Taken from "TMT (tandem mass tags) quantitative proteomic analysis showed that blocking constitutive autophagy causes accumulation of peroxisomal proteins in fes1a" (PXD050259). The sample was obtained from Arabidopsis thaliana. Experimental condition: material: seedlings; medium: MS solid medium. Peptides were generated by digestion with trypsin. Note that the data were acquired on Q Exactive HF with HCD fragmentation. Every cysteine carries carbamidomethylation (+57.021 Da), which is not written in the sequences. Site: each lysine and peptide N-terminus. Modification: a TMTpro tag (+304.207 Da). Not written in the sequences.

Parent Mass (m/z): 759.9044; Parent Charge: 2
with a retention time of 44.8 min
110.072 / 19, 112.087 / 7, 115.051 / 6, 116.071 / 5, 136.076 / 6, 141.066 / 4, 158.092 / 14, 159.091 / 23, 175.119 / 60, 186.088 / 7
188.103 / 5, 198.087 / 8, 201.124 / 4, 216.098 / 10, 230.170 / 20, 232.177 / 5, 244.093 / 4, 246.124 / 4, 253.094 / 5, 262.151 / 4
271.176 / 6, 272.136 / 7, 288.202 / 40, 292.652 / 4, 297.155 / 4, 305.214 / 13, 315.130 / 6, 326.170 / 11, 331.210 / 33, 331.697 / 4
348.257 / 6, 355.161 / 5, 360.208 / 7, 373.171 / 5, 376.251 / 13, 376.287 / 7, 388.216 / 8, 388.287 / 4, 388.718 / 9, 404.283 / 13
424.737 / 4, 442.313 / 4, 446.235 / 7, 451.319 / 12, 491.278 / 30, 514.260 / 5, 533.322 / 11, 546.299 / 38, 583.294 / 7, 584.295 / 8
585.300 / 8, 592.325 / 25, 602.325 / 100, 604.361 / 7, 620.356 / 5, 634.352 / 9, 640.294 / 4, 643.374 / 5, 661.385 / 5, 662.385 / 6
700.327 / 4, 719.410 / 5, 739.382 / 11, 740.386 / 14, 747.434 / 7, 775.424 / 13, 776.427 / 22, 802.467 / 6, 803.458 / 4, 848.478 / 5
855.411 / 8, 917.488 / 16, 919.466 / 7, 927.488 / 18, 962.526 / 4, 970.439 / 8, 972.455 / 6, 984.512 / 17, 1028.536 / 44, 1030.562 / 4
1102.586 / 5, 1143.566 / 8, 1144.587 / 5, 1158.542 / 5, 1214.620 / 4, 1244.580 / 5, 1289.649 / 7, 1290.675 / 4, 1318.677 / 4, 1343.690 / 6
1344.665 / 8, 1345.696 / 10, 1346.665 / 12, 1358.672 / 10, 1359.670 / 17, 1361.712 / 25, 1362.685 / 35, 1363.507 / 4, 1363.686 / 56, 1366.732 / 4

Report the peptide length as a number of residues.
A total of 11 residues.

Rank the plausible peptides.
ADTPIDANEIR (very strong)

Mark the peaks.
175.119: y1 +R, 288.202: y2 +I, 602.325: y5 +ANE, 927.488: y8 +PID, 1028.536: y9 +T, 1143.566: y10 +D, 376.251: b1 +A, 491.278: b2 +D, 592.325: b3 +T, 802.467: b5 +PI, 917.488: b6 +D, 158.092: y1-NH3, 271.176: y2-NH3, 514.260: y4-NH3, 585.300: y5-NH3, 700.327: y6-NH3, 348.257: a1, 315.130: int(ANE), 326.170: int(PID), 640.294: int(PIDANE), 112.087: immonium R-NH3, 305.214: intact tag

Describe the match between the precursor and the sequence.
Theoretical m/z 759.9078; mass error -4.5 ppm.

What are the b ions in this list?
b1, b2, b3, b5 and b6.

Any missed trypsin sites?
The peptide contains none.